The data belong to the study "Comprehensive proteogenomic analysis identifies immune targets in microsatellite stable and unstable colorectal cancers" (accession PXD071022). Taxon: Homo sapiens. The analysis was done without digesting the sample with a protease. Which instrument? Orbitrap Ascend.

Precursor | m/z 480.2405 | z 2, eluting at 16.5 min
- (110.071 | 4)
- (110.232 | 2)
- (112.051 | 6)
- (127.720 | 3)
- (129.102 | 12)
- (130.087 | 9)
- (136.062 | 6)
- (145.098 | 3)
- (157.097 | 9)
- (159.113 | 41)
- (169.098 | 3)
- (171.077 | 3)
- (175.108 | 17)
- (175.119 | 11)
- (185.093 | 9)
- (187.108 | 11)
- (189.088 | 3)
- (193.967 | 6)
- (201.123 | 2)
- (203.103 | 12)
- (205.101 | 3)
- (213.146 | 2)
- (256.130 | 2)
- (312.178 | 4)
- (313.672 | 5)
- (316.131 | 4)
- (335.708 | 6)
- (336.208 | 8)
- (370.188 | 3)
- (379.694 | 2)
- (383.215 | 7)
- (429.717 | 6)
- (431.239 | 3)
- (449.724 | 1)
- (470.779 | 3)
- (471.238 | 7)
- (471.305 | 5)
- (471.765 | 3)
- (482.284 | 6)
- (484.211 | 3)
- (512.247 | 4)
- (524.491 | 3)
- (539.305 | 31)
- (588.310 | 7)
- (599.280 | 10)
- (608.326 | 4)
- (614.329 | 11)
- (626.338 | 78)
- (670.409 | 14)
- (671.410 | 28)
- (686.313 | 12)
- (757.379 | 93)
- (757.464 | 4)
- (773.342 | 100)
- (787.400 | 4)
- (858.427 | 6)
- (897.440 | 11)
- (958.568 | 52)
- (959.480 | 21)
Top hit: TTMSGVAHR
Estimated confidence: 0.99
Runners-up: n/a
Mods: none
Elemental formula: C38H66N14O13S
Monoisotopic mass: 958.4654 Da
Error: +1.0 ppm
Observed mass: 958.466 Da
Stretches of unproven order: none
Fragment ions:
- (110.071 | 4) <H immonium>
- (110.232 | 2) <none>
- (112.051 | 6) <none>
- (127.720 | 3) <none>
- (129.102 | 12) <int(GV-CO)>
- (130.087 | 9) <none>
- (136.062 | 6) <none>
- (145.098 | 3) <none>
- (157.097 | 9) <int(GV)>
- (159.113 | 41) <none>
- (169.098 | 3) <none>
- (171.077 | 3) <none>
- (175.108 | 17) <a2>
- (175.119 | 11) <y1>
- (185.093 | 9) <b2-H2O>
- (187.108 | 11) <none>
- (189.088 | 3) <none>
- (193.967 | 6) <none>
- (201.123 | 2) <none>
- (203.103 | 12) <b2>
- (205.101 | 3) <none>
- (213.146 | 2) <none>
- (256.130 | 2) <none>
- (312.178 | 4) <y2>
- (313.672 | 5) <y6²⁺>
- (316.131 | 4) <b3-H2O>
- (335.708 | 6) <none>
- (336.208 | 8) <none>
- (370.188 | 3) <y7-H2O²⁺>
- (379.694 | 2) <none>
- (383.215 | 7) <y3>
- (429.717 | 6) <y8²⁺>
- (431.239 | 3) <none>
- (449.724 | 1) <none>
- (470.779 | 3) <none>
- (471.238 | 7) <prec-H2O²⁺>
- (471.305 | 5) <none>
- (471.765 | 3) <none>
- (482.284 | 6) <y4>
- (484.211 | 3) <none>
- (512.247 | 4) <none>
- (524.491 | 3) <none>
- (539.305 | 31) <y5>
- (588.310 | 7) <none>
- (599.280 | 10) <none>
- (608.326 | 4) <y6-H2O>
- (614.329 | 11) <none>
- (626.338 | 78) <y6>
- (670.409 | 14) <none>
- (671.410 | 28) <none>
- (686.313 | 12) <none>
- (757.379 | 93) <y7>
- (757.464 | 4) <none>
- (773.342 | 100) <none>
- (787.400 | 4) <none>
- (858.427 | 6) <y8>
- (897.440 | 11) <none>
- (958.568 | 52) <none>
- (959.480 | 21) <prec>